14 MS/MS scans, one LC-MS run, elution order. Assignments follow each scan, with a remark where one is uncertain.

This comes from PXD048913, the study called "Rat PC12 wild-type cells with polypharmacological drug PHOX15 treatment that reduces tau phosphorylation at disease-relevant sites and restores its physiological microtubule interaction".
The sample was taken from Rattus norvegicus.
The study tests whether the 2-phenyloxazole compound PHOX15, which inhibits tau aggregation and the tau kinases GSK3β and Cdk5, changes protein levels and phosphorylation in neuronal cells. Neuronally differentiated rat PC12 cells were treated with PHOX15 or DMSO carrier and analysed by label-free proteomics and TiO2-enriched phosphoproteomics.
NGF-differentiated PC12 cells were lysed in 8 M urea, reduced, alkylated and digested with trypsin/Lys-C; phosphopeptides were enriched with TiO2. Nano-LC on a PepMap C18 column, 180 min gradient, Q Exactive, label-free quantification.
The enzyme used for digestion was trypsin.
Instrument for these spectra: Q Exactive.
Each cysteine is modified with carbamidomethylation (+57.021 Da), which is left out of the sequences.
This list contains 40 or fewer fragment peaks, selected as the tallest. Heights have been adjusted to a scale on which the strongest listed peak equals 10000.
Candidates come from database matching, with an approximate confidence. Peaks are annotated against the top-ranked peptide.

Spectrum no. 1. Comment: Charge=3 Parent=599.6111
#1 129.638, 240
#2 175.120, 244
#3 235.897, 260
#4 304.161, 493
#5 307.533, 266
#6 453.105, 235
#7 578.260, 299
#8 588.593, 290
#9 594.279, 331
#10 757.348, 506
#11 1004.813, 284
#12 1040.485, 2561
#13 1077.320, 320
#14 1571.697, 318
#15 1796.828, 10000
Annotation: 175.120 [y1+]; 304.161 [y2+]; 578.260 [y9++]; 757.348 [b6+]; 1040.485 [y8+]; 1796.828 [precursor+]
Leading candidate: VRQEEDGRHQEEER (highly likely, 90%)
Molecular formula: C70H113N27O29 | Precursor mass error: -4.6 ppm | Matched intensity: 85% | Backbone bonds with an ion: 4 of 13

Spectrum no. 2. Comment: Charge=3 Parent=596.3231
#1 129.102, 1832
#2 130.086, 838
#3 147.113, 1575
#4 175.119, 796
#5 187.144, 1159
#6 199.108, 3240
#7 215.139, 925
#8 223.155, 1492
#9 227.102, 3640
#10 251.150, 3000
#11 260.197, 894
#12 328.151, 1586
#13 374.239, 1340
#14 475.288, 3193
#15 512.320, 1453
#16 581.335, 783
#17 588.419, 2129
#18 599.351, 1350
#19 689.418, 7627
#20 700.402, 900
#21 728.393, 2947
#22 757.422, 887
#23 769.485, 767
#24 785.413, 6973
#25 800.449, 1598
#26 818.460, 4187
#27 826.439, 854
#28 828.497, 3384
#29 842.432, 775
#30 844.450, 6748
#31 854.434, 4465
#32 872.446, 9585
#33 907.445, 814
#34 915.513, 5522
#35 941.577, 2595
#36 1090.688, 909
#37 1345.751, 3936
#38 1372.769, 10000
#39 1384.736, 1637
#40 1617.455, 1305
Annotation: 129.102 [y1-H2O+]; 130.086 [y1-NH3+]; 147.113 [y1+]; 187.144 [internal-TL-CO]; 199.108 [internal-PE-CO]; 215.139 [internal-TL]; 227.102 [internal-PE]; 260.197 [y2+]; 328.151 [internal-PET]; 374.239 [y3+]; 475.288 [y4+]; 512.320 [b4+]; 581.335 [b5-H2O+]; 599.351 [b5+]; 689.418 [y6+]; 700.402 [a6+]; 728.393 [b6+]; 757.422 [a7+]; 785.413 [b7+]; 800.449 [y7-H2O+]; 818.460 [y7+]; 844.450 [a8+]; 854.434 [b8-H2O+]; 872.446 [b8+]; 915.513 [y8+]
Leading candidate: LRLESEGSPETLTNLK (almost certain, 99%)
Molecular formula: C76H131N21O28 | Precursor mass error: +0.1 ppm | Matched intensity: 69% | Backbone bonds with an ion: 11 of 15 | Protein: Very-long-chain (3R)-3-hydroxyacyl-CoA dehydratase (Hacd3, A6J5D7) | Organism: Rattus norvegicus

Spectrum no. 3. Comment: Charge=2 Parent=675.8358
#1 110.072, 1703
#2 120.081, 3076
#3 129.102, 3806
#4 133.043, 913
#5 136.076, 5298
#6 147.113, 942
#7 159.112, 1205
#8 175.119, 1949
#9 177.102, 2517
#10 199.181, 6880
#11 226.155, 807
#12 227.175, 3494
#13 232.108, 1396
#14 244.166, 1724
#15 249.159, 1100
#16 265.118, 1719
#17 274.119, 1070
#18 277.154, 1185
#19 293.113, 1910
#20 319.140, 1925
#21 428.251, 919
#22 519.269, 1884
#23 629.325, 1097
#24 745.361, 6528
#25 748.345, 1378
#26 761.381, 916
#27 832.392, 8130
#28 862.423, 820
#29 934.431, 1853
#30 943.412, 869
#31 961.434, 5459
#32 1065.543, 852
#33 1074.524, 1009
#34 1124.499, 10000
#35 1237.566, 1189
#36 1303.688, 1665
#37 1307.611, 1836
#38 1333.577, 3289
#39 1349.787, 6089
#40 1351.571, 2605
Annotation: 136.076 [immonium Y]; 175.119 [y1+]; 199.181 [a2+]; 227.175 [b2+]; 249.159 [internal-LY-CO]; 265.118 [internal-YE-CO]; 277.154 [internal-LY]; 293.113 [internal-YE]; 519.269 [y4+]; 745.361 [y6+]; 832.392 [y7+]; 961.434 [y8+]; 1124.499 [y9+]
Leading candidate: LLYESPEWASR (almost certain, 99%)
Molecular formula: C62H91N15O19 | Precursor mass error: -3.3 ppm | Matched intensity: 54% | Backbone bonds with an ion: 6 of 10

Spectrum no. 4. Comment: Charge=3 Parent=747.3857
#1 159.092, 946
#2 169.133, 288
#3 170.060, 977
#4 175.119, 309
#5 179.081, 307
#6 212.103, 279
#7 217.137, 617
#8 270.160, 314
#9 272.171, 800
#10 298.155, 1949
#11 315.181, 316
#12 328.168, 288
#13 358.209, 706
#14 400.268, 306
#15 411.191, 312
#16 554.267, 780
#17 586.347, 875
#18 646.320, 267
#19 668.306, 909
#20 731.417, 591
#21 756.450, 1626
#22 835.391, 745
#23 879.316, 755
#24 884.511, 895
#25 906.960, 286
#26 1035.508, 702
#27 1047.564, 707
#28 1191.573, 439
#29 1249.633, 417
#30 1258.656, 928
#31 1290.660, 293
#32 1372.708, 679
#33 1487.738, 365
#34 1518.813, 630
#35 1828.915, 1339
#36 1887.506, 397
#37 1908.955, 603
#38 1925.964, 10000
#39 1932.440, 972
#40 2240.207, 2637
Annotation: 159.092 [immonium W]; 175.119 [y1+]; 212.103 [internal-NP]; 272.171 [y2+]; 298.155 [b2-NH3+]; 315.181 [b2+]; 400.268 [y3+]; 554.267 [internal-PPMID]; 586.347 [y4+]; 668.306 [internal-PPMIDN]; 756.450 [y6+]; 884.511 [y7+]; 1047.564 [y8+]; 1258.656 [y10+]; 1372.708 [y11+]; 1487.738 [y12+]; 1828.915 [y15+]; 1908.955 [y16-NH3+]; 1925.964 [y16+]
Leading candidate: WKPPMIDNPNYQGIWKPR (almost certain, 99%)
Molecular formula: C105H154N28O25S | Precursor mass error: -0.4 ppm | Matched intensity: 66% | Backbone bonds with an ion: 12 of 17 | Protein: Calnexin (Canx, P35565) | Organism: Rattus norvegicus

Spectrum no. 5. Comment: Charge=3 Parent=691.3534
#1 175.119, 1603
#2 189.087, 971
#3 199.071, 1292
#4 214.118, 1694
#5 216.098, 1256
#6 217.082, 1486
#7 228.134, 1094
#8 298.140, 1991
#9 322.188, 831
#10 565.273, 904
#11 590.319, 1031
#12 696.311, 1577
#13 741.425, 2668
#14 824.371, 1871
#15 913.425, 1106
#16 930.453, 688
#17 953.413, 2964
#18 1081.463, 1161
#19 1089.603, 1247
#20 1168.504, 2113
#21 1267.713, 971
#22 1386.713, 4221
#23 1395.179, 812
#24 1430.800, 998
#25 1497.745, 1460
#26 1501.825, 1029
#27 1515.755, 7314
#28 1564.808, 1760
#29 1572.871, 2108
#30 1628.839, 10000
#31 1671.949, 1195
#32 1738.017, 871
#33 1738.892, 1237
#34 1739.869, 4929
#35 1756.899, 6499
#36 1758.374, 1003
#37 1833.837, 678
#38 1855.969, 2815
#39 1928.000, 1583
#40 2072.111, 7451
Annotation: 175.119 [y1+]; 189.087 [a2+]; 199.071 [b2-H2O+]; 217.082 [b2+]; 228.134 [internal-VQ]; 298.140 [b3-H2O+]; 590.319 [y4+]; 913.425 [y7-NH3+]; 930.453 [y7+]; 1386.713 [y11+]; 1497.745 [y12-H2O+]; 1515.755 [y12+]; 1628.839 [y13+]; 1738.892 [y14-H2O+]; 1739.869 [y14-NH3+]; 1756.899 [y14+]; 1855.969 [y15+]
Leading candidate: DTVQLETLELPQDCVRR (almost certain, 99%)
Molecular formula: C86H146N26O31S | Precursor mass error: +0.8 ppm | Matched intensity: 56% | Backbone bonds with an ion: 8 of 16
Probable second peptide in the scan: IASQVAALDLGYKPGVEAIR, charge 3, m/z 691.06; its peaks: 741.425 [y7+]; 1089.603 [y10+]; 1430.800 [y13+]; 1572.871 [y15+]; 1671.949 [y16+]

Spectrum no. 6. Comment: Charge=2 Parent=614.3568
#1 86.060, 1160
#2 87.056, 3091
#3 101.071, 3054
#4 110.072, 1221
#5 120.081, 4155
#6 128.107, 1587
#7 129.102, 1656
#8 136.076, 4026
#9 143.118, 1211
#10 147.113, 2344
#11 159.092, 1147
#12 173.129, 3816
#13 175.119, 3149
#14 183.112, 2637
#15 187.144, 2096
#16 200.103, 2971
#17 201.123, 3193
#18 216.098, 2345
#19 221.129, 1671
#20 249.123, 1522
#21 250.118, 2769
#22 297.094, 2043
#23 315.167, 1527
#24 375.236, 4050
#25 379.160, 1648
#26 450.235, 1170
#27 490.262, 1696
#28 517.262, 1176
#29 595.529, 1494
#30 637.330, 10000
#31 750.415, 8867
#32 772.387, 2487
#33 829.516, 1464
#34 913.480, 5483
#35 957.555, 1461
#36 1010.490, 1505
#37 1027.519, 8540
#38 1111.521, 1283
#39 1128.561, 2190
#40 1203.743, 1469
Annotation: 101.071 [immonium Q]; 175.119 [y1+]; 200.103 [b2+]; 829.516 [y7+]; 957.555 [y8+]
Leading candidate: AQAQSILEVLR (more likely than not, 75%)
Probable second peptide in the scan: VTNYIFDSLR, charge 2, m/z 614.32; its peaks: 201.123 [b2+]; 315.167 [b3+]; 375.236 [y3+]; 490.262 [y4+]; 637.330 [y5+]; 750.415 [y6+]; 913.480 [y7+]; 1027.519 [y8+]; 1128.561 [y9+]

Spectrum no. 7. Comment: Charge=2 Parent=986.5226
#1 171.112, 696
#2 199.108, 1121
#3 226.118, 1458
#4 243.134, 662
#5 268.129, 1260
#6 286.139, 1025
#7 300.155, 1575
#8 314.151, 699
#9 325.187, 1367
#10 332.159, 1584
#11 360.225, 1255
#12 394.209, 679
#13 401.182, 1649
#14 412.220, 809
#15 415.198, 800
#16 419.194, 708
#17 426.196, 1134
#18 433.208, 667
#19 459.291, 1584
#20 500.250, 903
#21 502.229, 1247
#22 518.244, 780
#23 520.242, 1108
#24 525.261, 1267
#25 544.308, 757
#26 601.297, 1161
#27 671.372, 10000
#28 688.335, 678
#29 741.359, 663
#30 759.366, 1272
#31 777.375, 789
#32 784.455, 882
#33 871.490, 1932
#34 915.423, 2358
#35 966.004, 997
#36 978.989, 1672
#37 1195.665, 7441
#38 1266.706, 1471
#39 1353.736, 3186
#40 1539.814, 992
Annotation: 171.112 [a2+]; 199.108 [b2+]; 226.118 [internal-PQ]; 268.129 [b3-H2O+]; 286.139 [b3+]; 314.151 [internal-PSF-H2O]; 325.187 [internal-PQV]; 332.159 [internal-PSF]; 360.225 [y3+]; 412.220 [internal-PQVS]; 415.198 [b4-H2O+]; 419.194 [internal-PSFS]; 426.196 [internal-PDVN]; 433.208 [b4+]; 459.291 [y4+]; 502.229 [b5-H2O+]; 520.242 [b5+]; 601.297 [b6-H2O+]; 671.372 [y6+]; 688.335 [b7-H2O+]; 759.366 [b8-H2O+]; 777.375 [b8+]; 784.455 [y7+]; 871.490 [y8+]; 1195.665 [y11+]; 1266.706 [y12+]; 1353.736 [y13+]
Leading candidate: TPSFSVSAPQVSIPDVNVK (almost certain, 99%)
Molecular formula: C88H142N22O29 | Precursor mass error: -0.3 ppm | Matched intensity: 76% | Backbone bonds with an ion: 12 of 18 | Protein: AHNAK nucleoprotein (Ahnak, A0ABK0LFP9) | Organism: Rattus norvegicus

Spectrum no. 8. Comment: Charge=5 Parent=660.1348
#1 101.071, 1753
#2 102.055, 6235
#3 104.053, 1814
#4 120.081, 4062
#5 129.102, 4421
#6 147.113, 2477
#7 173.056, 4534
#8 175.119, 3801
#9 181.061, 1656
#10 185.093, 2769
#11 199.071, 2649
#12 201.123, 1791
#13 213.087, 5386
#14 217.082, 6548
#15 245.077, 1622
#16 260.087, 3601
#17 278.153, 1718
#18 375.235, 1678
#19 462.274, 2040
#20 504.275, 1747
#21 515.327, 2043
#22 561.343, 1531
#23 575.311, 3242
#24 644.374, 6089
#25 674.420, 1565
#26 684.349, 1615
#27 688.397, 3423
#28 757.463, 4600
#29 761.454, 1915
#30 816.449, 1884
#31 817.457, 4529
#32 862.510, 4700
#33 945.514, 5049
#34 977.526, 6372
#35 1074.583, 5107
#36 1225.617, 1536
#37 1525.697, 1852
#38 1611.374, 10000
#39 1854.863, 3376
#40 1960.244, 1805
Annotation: 101.071 [immonium Q]; 102.055 [immonium E]; 175.119 [y1+]; 199.071 [b2-H2O+]; 217.082 [b2+]; 515.327 [y4+]; 644.374 [y5+]; 757.463 [y6+]; 1525.697 [b13+]; 1854.863 [b16+]
Leading candidate: TDKPRPEDKDDLDVTELSNEELLEQLVR (highly likely, 90%)
Molecular formula: C139H230N38O54 | Precursor mass error: -1.3 ppm | Matched intensity: 29% | Backbone bonds with an ion: 7 of 27 | Protein: Lamina-associated polypeptide 2, isoform beta (Tmpo, Q62733) | Organism: Rattus norvegicus
Probable second peptide in the scan: DEPDTSLVALMK, charge 2, m/z 659.83; its peaks: 147.113 [y1+]; 245.077 [b2+]; 278.153 [y2+]; 462.274 [y4+]; 561.343 [y5+]; 761.454 [y7+]; 862.510 [y8+]; 1074.583 [y10+]

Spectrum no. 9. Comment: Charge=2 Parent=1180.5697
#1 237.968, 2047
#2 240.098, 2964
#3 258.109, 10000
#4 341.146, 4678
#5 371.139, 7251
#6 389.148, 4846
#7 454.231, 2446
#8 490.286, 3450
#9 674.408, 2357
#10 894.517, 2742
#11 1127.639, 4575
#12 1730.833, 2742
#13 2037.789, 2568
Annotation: 240.098 [b2-H2O+]; 258.109 [b2+]; 341.146 [internal-PDQ]; 371.139 [b3-H2O+]; 389.148 [b3+]; 454.231 [internal-PDQL]; 490.286 [y4+]; 674.408 [y6+]; 1127.639 [y10+]; 1730.833 [y16+]
Leading candidate: EQMIQGQDSSEPDQLLATLEK (highly likely, 90%)
Molecular formula: C98H162N26O39S | Precursor mass error: +1.5 ppm | Matched intensity: 86% | Backbone bonds with an ion: 6 of 20 | Protein: Protein phosphatase 6, regulatory subunit 1 (Ppp6r1, A0ABK0LTU6) | Organism: Rattus norvegicus

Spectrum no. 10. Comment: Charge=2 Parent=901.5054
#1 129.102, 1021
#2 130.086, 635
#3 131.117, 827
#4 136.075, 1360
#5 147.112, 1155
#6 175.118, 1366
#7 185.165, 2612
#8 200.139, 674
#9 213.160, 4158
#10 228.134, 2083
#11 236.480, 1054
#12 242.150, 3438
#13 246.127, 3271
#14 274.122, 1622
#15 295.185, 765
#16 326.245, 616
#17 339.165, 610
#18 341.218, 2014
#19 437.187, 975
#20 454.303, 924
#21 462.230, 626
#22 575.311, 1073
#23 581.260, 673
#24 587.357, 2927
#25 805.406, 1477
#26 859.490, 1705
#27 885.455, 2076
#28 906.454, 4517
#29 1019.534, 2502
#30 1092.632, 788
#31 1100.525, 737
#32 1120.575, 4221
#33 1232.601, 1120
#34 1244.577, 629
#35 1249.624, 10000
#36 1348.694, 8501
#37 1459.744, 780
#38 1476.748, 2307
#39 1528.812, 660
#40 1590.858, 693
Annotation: 175.118 [y1+]; 185.165 [a2+]; 200.139 [internal-QV-CO]; 213.160 [b2+]; 228.134 [internal-QV]; 242.150 [internal-LQ]; 326.245 [b3+]; 341.218 [internal-VLQ]; 454.303 [b4+]; 462.230 [y4+]; 575.311 [y5+]; 805.406 [y7+]; 906.454 [y8+]; 1019.534 [y9+]; 1120.575 [y10+]; 1232.601 [y11-NH3+]; 1249.624 [y11+]; 1348.694 [y12+]; 1459.744 [y13-NH3+]; 1476.748 [y13+]
Leading candidate: LVLQVETLTTELSAER (highly likely, 90%)
Molecular formula: C78H136N20O28 | Precursor mass error: +7.2 ppm | Matched intensity: 69% | Backbone bonds with an ion: 11 of 15 | Protein: Myosin heavy chain 14 (Myh14, A0A8I6A9A3) | Organism: Rattus norvegicus

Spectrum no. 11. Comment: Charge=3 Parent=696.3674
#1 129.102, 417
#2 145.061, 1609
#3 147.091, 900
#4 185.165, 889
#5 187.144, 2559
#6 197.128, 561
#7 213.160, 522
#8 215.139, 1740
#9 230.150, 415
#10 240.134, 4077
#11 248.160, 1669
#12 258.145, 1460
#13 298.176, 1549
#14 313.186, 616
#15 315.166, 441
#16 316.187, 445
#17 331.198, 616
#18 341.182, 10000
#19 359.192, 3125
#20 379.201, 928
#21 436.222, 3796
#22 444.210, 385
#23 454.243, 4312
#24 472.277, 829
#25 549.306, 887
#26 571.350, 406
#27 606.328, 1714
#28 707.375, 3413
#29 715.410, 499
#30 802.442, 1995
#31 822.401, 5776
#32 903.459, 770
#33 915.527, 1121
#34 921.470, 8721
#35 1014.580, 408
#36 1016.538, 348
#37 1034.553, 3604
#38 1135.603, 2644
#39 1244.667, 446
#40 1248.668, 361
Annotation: 185.165 [a2+]; 213.160 [b2+]; 715.410 [y6+]; 802.442 [y7+]; 915.527 [y8+]
Leading candidate: IVEDSEAVTEVLSNAELLR (highly likely, 90%)
Molecular formula: C89H151N23O34 | Precursor mass error: +0.5 ppm | Matched intensity: 7% | Backbone bonds with an ion: 4 of 18 | Protein: 26S proteasome non-ATPase regulatory subunit 5 (Psmd5, G3V8G2) | Organism: Rattus norvegicus

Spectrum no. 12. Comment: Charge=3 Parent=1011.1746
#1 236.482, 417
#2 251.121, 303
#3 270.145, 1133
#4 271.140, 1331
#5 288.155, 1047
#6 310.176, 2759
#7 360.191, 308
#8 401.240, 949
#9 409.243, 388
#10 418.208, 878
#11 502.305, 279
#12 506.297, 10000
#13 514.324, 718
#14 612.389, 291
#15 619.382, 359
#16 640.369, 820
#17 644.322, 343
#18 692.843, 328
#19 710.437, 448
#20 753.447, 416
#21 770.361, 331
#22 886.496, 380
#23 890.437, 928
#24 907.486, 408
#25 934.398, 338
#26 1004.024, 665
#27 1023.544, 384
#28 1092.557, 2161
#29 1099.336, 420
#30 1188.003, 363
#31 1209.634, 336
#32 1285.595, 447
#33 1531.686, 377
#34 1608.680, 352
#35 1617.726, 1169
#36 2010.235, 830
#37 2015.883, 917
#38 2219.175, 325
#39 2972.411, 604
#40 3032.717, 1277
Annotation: 270.145 [b3-H2O+]; 288.155 [b3+]; 310.176 [y2+]; 360.191 [internal-PVY]; 401.240 [b4+]; 409.243 [y3+]; 506.297 [y4+]; 514.324 [b5+]; 619.382 [y5+]; 640.369 [b7-H2O+]; 753.447 [b8-H2O+]; 907.486 [y8+]; 1092.557 [y10+]; 1617.726 [y14+]
Leading candidate: STVLLGSISGGTDIISCFMGQNSSIPVYK (highly likely, 90%)
Molecular formula: C132H215N33O44S2 | Precursor mass error: -0.7 ppm | Matched intensity: 62% | Backbone bonds with an ion: 10 of 28 | Protein: Acetoacetyl-CoA synthetase (Aacs, Q9JMI1) | Organism: Rattus norvegicus

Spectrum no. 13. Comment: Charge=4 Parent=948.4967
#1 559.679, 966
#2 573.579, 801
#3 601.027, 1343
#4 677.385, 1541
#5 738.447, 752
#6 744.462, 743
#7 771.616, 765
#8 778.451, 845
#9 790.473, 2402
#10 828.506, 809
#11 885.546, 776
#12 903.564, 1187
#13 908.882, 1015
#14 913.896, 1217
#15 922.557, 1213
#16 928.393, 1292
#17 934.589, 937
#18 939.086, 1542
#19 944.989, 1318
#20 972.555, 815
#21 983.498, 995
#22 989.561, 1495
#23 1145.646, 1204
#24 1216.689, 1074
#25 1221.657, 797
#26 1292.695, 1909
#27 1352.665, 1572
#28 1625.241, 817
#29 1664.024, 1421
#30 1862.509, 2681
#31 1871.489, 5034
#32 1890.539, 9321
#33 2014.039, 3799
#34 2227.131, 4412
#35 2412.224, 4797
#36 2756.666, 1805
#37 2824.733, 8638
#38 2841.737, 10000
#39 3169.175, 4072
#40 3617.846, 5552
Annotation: 677.385 [y6+]; 790.473 [y7+]; 972.555 [y9-NH3+]; 989.561 [y9+]; 1145.646 [y11+]; 1216.689 [y12+]; 2014.039 [b17+]; 2227.131 [b19+]; 2412.224 [b21+]
Leading candidate: SLFEQVDREQQGRLDVLVNNAYAGVQAILNTTTK (about even, 60%)

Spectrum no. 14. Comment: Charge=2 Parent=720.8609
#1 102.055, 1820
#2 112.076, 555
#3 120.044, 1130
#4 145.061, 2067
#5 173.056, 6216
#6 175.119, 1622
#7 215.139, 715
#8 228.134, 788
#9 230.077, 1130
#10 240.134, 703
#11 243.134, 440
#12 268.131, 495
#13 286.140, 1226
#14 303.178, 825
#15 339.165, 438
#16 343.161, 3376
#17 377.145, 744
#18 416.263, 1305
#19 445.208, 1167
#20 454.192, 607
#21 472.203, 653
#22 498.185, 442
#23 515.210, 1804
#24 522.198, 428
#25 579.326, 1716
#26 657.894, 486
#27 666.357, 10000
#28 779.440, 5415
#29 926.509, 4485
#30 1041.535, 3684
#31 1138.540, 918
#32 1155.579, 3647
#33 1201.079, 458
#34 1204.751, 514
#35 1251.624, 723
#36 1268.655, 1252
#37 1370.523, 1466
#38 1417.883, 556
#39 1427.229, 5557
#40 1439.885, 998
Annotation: 102.055 [immonium E]; 175.119 [y1+]; 268.131 [b3-H2O+]; 286.140 [b3+]; 343.161 [b4+]; 1041.535 [y9+]; 1155.579 [y11+]
Leading candidate: TPSGGVFFESSVAR (highly likely, 85%) or TPSGGVFEFSSVAR (less likely, 5%)
Two adjacent residues could be the other way round.
Molecular formula: C64H97N17O21 | Precursor mass error: +1.9 ppm | Matched intensity: 22% | Backbone bonds with an ion: 4 of 13 | Protein: Sushi domain containing 4 (Susd4, A0ABK0LUU3) | Organism: Rattus norvegicus